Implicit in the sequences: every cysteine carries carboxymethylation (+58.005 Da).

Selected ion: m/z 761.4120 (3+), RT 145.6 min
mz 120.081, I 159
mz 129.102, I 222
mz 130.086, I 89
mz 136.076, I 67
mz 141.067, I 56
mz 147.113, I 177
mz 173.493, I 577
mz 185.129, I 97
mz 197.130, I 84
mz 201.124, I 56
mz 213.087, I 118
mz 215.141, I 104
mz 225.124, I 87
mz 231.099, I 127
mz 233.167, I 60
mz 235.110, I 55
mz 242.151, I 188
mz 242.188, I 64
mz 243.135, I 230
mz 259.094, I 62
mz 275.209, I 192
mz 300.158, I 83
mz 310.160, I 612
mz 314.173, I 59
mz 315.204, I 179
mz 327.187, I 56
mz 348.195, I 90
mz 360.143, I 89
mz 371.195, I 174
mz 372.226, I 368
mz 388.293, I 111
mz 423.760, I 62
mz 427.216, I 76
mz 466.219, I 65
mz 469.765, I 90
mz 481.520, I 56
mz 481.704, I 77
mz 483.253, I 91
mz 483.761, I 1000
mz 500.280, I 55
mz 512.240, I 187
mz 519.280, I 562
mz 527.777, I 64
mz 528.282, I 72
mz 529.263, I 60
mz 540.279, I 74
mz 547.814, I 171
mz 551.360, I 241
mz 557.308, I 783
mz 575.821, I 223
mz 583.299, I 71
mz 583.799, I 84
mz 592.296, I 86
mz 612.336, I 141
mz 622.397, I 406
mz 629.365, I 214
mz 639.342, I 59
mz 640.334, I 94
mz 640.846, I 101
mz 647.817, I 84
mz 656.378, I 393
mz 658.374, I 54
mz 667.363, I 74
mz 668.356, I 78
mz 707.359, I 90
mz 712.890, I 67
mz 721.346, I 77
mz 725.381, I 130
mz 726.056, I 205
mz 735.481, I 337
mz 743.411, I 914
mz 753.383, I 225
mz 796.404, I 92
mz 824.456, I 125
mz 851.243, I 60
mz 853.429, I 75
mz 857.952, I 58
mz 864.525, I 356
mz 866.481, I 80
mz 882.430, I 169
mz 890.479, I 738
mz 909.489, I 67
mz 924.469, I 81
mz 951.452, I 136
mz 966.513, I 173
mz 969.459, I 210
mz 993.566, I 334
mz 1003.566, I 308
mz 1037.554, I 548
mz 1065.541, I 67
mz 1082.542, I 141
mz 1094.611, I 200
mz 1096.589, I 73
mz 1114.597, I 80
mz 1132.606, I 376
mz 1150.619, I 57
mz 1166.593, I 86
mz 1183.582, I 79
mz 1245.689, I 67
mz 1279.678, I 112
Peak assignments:
147.113	y1 +K
315.204	y3 +PA
372.226	y4 +G
500.280	y5 +Q
557.308	y6 +G
656.378	y7 +V
743.411	y8 +S
890.479	y9 +F
1003.566	y10 +L
1132.606	y11 +E
1245.689	y12 +I
242.151	b2 +IQ
371.195	b3 +E
612.336	b5 +IQ
966.513	b6 +K[+226.0776]
483.761	b6++
1037.554	b7 +A
519.280	b7++
575.821	b8++ +I
1279.678	b9 +E
129.102	y1-H2O
130.086	y1-NH3
201.124	y2-NH3
540.279	y6-NH3
639.342	y7-NH3
1114.597	y11-H2O
225.124	b2-NH3
185.129	internal-AI
215.141	internal-EI-CO
235.110	internal-FS
243.135	internal-EI
314.173	internal-AIE
348.195	internal-LFS
667.363	internal-IQK[+226.0776]A
120.081	imm. F
Likeliest peptide: IQEIQK[+226.0776]AIELFSVGQGPAK
Match confidence: very likely
Modified residues: biotinylation on K6
Elemental formula: C103H168N26O30S
Theoretical neutral mass: 2281.2140 Da
Mass error: +0.1 ppm
Share of listed intensity explained: 51%
Bond coverage: 15 of 18
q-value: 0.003
Protein: Glycylpeptide N-tetradecanoyltransferase 1 (NMT1, P30419)
Protein's organism: Homo sapiens
Measured neutral mass: 2281.214 Da

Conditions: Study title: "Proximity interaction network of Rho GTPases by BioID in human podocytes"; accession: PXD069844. Organism of origin: Homo sapiens. Experimental condition: material: immortalized podocytes, streptavidin pulldown; treatment: BioID bait Rac1; genotype: wild type. Proteins were digested with trypsin. Measurements were performed with Orbitrap Fusion as the instrument.